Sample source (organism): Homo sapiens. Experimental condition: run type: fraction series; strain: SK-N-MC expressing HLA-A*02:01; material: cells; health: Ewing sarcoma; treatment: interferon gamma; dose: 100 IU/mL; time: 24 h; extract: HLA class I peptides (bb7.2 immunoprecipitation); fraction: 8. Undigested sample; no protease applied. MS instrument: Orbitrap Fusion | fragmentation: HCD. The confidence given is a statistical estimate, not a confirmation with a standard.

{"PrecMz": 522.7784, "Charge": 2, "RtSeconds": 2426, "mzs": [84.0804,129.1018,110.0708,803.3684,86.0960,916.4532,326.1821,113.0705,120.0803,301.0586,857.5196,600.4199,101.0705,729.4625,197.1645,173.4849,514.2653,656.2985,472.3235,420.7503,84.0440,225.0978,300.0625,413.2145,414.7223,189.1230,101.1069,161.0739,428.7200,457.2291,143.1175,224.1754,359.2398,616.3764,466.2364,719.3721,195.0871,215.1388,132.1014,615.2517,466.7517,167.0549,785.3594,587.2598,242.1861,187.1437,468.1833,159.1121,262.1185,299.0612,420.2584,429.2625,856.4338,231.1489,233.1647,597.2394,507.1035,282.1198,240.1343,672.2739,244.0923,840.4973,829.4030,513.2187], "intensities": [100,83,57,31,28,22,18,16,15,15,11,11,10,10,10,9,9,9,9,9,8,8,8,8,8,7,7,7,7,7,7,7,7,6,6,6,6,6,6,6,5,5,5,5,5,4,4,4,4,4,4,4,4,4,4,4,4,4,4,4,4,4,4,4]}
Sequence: KLFNESHGI
Assignment confidence: almost certain
Error: +2.2 ppm | Protein match: Nuclear pore complex protein Nup85 (NUP85, Q9BW27)
Fragment ions:
m/z 132.1014: y1
m/z 189.1230: y2
m/z 326.1821: y3
m/z 413.2145: y4
m/z 656.2985: y6
m/z 803.3684: y7
m/z 916.4532: y8
m/z 242.1861: b2
m/z 719.3721: b6
m/z 856.4338: b7
m/z 428.7200: b7^2+
m/z 457.2291: b8^2+
m/z 785.3594: y7-H2O
m/z 224.1754: b2-H2O
m/z 101.1069: a1
m/z 514.2653: precursor-NH3^2+
m/z 282.1198: internal SHG
m/z 468.1833: internal NESH
m/z 84.0440: Imm-E-H2O
m/z 84.0804: Imm-K-NH3
m/z 86.0960: Imm-L/I
m/z 110.0708: Imm-H
m/z 120.0803: Imm-F
Likely also present: GMQEKLARL (2+, m/z 523.30): y3 359.2398, y4 472.3235, y5 600.4199, y6 729.4625, y7 857.5196